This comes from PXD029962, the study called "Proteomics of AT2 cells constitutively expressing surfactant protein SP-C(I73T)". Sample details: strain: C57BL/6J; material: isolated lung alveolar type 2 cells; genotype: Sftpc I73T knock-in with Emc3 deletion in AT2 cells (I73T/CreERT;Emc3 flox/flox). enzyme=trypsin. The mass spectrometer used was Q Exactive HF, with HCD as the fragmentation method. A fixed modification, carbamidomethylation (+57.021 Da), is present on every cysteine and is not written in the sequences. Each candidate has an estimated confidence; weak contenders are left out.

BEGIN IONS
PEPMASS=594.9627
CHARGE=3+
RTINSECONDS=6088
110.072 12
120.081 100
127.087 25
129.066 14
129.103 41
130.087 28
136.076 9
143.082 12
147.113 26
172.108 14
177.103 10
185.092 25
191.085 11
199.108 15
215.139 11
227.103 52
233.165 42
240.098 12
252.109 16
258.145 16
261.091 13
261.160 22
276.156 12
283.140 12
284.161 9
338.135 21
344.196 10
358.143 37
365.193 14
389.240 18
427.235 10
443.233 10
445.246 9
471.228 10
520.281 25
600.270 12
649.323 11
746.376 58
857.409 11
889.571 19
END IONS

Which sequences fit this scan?
FLTTVSMEQPEMLEK [0.99]

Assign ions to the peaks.
120.081 (imm. F), 129.103 (y1-H2O), 130.087 (y1-NH3), 147.113 (y1), 199.108 (internal-PE-CO), 215.139 (internal-LT), 227.103 (internal-PE), 233.165 (a2), 258.145 (y2-H2O), 261.091 (internal-ME), 261.160 (b2), 276.156 (y2), 344.196 (b3-H2O), 358.143 (internal-PEM), 389.240 (y3), 445.246 (b4-H2O), 471.228 (internal-PEML), 520.281 (y4), 600.270 (internal-PEMLE), 649.323 (y5), 746.376 (y6), 857.409 (y7-NH3)

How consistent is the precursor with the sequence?
The mass error is +4.7 ppm, as the calculated m/z is 594.9599.

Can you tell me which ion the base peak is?
The m/z 120.081 peak is imm. F, meaning the immonium ion of phenylalanine.

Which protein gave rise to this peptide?
Glutathione S-transferase kappa 1 (Gstk1, Q9DCM2), residues 102 to 116.

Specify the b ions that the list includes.
b2.